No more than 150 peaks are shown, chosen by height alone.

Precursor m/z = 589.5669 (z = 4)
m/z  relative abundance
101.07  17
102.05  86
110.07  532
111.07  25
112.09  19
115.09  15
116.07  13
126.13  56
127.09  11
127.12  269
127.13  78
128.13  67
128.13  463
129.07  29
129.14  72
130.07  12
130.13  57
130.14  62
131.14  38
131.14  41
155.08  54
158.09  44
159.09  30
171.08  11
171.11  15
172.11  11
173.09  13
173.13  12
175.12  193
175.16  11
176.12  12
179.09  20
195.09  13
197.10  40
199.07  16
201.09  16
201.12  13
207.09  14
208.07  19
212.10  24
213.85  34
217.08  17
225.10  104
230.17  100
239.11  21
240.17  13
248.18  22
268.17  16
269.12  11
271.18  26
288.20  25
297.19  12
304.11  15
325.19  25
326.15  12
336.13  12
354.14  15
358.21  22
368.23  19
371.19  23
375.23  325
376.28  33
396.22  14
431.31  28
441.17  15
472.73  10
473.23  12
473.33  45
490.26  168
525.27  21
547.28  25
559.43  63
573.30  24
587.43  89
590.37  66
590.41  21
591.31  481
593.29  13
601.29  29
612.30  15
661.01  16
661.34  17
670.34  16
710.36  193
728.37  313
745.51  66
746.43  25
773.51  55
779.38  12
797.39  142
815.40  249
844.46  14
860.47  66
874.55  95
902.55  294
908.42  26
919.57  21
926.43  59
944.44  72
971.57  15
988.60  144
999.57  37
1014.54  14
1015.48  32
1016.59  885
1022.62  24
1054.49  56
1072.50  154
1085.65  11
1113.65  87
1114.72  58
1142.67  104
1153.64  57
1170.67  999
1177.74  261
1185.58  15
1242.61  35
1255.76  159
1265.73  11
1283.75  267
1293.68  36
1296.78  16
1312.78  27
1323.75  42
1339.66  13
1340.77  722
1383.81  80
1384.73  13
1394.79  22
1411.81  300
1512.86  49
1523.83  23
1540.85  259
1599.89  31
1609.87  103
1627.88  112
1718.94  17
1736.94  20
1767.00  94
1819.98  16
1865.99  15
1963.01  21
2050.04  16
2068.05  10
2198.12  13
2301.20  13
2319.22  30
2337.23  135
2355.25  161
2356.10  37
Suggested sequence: [+229.1629]-K[+229.1629]WENPGLGAESHTDSLR
Confidence: confident, 99%
PTMs: a TMT 6/10/11-plex tag on the N-terminus and a TMT 6/10/11-plex tag on K1; Molecular formula: C97[13C]8H165N27[15N]2O32; Theoretical neutral mass: 2354.2385 Da; Bond coverage: 16 of 16; Observed mass: 2354.238 Da
What each peak is:
ion	m/z
GA-CO internal	101.07
Imm-E	102.05
Imm-H	110.07
Imm-H isotope	111.07
Imm-R-NH3	112.09
reporter	126.13
PG-CO internal	127.09
reporter	127.12
reporter	127.13
reporter	128.13
reporter	128.13
GA internal	129.07
reporter	129.14
reporter	130.13
reporter	130.14
reporter	131.14
reporter	131.14
PG internal	155.08
y1-NH3+	158.09
Imm-W	159.09
GL internal	171.11
AE-CO internal	173.09
SL-CO internal	173.13
y1+	175.12
y1+ isotope	176.12
SH-CO internal	197.10
ES-H2O internal	199.07
AE internal	201.09
SL internal	201.12
SH-H2O internal	207.09
NP internal	212.10
ES internal	217.08
SH internal	225.10
intact tag	230.17
HT internal	239.11
PGL internal	268.17
NPG internal	269.12
y2-NH3+	271.18
y2+	288.20
TDS internal	304.11
PGLG internal	325.19
SHT internal	326.15
ESH-H2O internal	336.13
ESH internal	354.14
y3-NH3+	358.21
LGAE internal	371.19
y3+	375.23
PGLGA internal	396.22
SHTD internal	441.17
y8++	472.73
y4-NH3+	473.23
y4+	490.26
PGLGAE internal	525.27
a1+	559.43
y5-H2O+	573.30
b1+	587.43
y5+	591.31
b14+++	661.01
b14+++ isotope	661.34
y13++	670.34
y6-H2O+	710.36
y6+	728.37
a2+	745.51
b2+	773.51
y7-H2O+	797.39
y7+	815.40
a3+	874.55
b3+	902.55
y8-H2O+	926.43
y8+	944.44
a4+	988.60
b4-NH3+	999.57
y9+	1015.48
b4+	1016.59
y10-H2O+	1054.49
y10+	1072.50
a5+	1085.65
b5+	1113.65
a6+	1142.67
b6-NH3+	1153.64
b6+	1170.67
y11+	1185.58
y12+	1242.61
a7+	1255.76
b7-H2O+	1265.73
b7+	1283.75
a8+	1312.78
b8-NH3+	1323.75
y13+	1339.66
b8+	1340.77
a9+	1383.81
b9-NH3+	1394.79
b9+	1411.81
a10+	1512.86
b10-NH3+	1523.83
b10+	1540.85
a11+	1599.89
b11-H2O+	1609.87
b11+	1627.88
b13+	1865.99
b14-H2O+	1963.01
b15-H2O+	2050.04
b15+	2068.05
prec+	2355.25

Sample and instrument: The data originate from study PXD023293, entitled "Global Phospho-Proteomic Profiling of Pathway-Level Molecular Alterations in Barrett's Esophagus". The sample analysed here came from Homo sapiens. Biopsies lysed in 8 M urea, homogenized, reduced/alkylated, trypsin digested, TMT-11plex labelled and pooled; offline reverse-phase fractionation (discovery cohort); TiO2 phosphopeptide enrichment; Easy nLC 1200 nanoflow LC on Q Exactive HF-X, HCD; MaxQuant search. Conditions of this sample: material: esophageal biopsy; multiplexed: Barrett's esophagus, paired adjacent normal and non-Barrett's control biopsies. Digestion of the proteins employed trypsin. Run on Q Exactive HF-X. Charge deconvolution was applied to those fragments whose charge was readable.